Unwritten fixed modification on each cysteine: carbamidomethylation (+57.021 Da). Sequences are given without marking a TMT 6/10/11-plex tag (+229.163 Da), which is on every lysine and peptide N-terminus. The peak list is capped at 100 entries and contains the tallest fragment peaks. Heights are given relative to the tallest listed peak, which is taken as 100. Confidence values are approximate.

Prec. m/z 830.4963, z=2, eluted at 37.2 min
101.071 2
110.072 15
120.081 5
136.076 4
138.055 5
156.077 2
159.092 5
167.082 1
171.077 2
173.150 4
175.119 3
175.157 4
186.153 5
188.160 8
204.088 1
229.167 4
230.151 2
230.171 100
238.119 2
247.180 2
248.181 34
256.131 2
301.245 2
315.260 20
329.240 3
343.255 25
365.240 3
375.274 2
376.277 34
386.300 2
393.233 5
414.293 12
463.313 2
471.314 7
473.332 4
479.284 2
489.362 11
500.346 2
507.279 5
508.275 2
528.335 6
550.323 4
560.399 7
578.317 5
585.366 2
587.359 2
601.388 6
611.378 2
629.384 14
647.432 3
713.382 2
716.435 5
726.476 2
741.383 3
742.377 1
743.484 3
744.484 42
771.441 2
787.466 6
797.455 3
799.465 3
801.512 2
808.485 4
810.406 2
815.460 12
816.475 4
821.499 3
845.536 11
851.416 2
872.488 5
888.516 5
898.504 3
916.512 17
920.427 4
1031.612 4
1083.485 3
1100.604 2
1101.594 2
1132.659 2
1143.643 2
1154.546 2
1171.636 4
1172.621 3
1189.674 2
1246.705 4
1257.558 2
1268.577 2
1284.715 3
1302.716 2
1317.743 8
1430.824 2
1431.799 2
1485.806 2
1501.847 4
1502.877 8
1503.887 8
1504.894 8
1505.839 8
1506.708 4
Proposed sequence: IAGGTWTPSALK - secure
Chemical formula: C71[13C]8H128N16[15N]2O20
Error: +1.2 ppm
Explained intensity: 61%
Protein: Collagen alpha-2(VI) chain (COL6A2, P12110)
Position in protein: 697-708
Protein's organism: Homo sapiens
Peptide ends: one end was not made by the enzyme
Residues whose order the peaks leave open: none
Peaks accounted for: [(230.171, "whole tag"), (744.484, "y5"), (376.277, "y1"), (343.255, "b1"), (315.260, "a1"), (916.512, "b7"), (629.384, "b5"), (815.460, "b6"), (414.293, "b2"), (489.362, "y2"), (845.536, "y6"), (1317.743, "y11"), (560.399, "y3"), (471.314, "b3"), (787.466, "a6"), (601.388, "a5"), (528.335, "b4"), (159.092, "imm W"), (888.516, "a7"), (1246.705, "y10"), (1171.636, "b10"), (1031.612, "y7"), (821.499, "precursor-H2O²⁺"), (1284.715, "b11"), (647.432, "y4"), (797.455, "b6-H2O"), (898.504, "b7-H2O"), (1100.604, "b9"), (386.300, "a2"), (1189.674, "y9"), (1143.643, "a10"), (238.119, "PSA-H2O internal"), (256.131, "PSA internal"), (1132.659, "y8"), (726.476, "y5-H2O"), (611.378, "b5-H2O")]

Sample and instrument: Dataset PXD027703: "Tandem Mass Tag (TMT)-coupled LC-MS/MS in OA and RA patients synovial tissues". This sample is of Homo sapiens origin. Conditions of this sample: run type: fraction series; material: synovial tissue; mixed groups: rheumatoid arthritis pools and osteoarthritis pools; extract: high pH reversed-phase peptide fraction. The digest was prepared with trypsin. Fragmentation by HCD; spectra measured on Q Exactive.